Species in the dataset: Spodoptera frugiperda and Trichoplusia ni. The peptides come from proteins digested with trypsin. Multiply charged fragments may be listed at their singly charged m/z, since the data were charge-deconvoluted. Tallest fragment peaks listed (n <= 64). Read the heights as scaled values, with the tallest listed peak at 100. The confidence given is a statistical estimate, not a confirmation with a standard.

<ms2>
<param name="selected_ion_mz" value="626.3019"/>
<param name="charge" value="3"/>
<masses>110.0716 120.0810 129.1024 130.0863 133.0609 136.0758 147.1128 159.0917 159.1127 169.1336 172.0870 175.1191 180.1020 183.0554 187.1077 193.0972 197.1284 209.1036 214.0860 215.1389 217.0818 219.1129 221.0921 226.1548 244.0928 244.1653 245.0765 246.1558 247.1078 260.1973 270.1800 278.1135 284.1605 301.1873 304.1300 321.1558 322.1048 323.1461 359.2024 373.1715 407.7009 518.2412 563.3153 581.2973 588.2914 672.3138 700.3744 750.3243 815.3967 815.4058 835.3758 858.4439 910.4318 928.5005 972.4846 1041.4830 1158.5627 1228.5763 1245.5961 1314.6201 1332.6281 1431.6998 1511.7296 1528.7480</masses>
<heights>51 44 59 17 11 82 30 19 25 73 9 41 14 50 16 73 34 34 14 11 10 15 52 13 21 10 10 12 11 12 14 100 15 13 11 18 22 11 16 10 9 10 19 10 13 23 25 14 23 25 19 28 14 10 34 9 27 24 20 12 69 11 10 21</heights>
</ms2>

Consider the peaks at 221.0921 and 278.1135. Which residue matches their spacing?
Difference 57.0214, in line with glycine (G) (residue mass 57.0215).

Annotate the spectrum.
175.12 → y1
563.32 → y5
700.37 → y6
858.44 → y8
972.48 → y9
1158.56 → y10
1245.60 → y11
1332.63 → y12
1431.70 → y13
1528.75 → y14
910.43 → y17 2+
221.09 → b2
278.11 → b3
1228.58 → y11-NH3
1314.62 → y12-H2O
1511.73 → y14-NH3
193.10 → a2
159.11 → internal VS-CO
169.13 → internal PV-CO
187.11 → internal VS
197.13 → internal PV
215.14 → internal TL
284.16 → internal PVS
110.07 → imm(H)
136.08 → imm(Y)
159.09 → imm(W)

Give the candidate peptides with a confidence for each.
{"GYGAPVSSWNGTHSTLSR": "99%"}

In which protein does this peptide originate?
Ubiquitin carboxyl-terminal hydrolase (LOC118272802, A0A2H1W393, Spodoptera frugiperda), residues 778 to 795.